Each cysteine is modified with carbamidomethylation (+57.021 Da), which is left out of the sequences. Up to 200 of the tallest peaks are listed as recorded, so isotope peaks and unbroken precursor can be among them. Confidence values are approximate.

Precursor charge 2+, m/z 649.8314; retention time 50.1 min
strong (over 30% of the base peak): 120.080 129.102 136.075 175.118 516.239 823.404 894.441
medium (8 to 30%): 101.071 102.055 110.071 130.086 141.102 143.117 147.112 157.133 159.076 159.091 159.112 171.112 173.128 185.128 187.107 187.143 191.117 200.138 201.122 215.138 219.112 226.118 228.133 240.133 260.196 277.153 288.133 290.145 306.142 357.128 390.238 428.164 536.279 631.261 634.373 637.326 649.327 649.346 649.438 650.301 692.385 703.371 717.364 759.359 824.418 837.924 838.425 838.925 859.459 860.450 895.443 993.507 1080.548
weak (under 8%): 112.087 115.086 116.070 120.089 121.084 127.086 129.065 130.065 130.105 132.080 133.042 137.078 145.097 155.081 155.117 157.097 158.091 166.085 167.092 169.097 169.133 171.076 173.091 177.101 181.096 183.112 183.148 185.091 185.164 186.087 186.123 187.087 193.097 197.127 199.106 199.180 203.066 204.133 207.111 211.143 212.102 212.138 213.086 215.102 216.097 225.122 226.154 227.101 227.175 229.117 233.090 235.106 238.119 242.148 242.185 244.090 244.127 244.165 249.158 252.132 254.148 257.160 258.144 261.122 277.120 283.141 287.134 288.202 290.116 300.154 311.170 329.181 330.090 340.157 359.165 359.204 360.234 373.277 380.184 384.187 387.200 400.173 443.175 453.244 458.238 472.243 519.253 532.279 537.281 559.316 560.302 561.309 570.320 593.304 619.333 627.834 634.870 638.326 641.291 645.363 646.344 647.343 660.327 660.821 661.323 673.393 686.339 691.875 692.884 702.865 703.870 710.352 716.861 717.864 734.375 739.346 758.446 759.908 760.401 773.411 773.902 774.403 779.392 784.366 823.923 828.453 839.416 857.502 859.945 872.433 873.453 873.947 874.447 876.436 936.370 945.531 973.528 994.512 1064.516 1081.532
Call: FASVAWTPYTR [near certain]
Modifications: none
Molecular formula: C62H87N15O16
Calculated monoisotopic mass: 1297.6455 Da
Explained intensity: 31%
From protein: WW domain-containing protein (PHATRDRAFT_47010, B7G255)
Stretches of unproven order: F1-A2, P8-T10
Annotated peaks: 120.080 is immonium F, 136.075 is immonium Y, 175.118 is y1, 823.404 is y6, 894.441 is y7, 288.133 is b3-H2O, 191.117 is a2, 219.112 is b2, 637.326 is y5, 536.279 is y4, 159.091 is immonium W, 1080.548 is y9, 895.443 is y7 M+1, 306.142 is b3, 240.133 is ASV-H2O internal, 993.507 is y8, 519.253 is y4-NH3, 158.091 is y1-NH3, 258.144 is ASV internal, 387.200 is b4-H2O, 121.084 is immonium F M+1, 112.087 is immonium R-NH3, 329.181 is ASVA internal, 638.326 is y5 M+1, 137.078 is immonium Y M+1, 537.281 is y4 M+1, 458.238 is b5-H2O, 994.512 is y8 M+1, 876.436 is y7-H2O

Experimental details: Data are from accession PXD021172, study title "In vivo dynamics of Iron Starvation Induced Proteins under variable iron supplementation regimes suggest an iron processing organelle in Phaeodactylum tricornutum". Material from Phaeodactylum tricornutum was analysed. Conditions of this sample: material: cells. The enzyme used for digestion was trypsin. Analysis was carried out on Q Exactive Plus.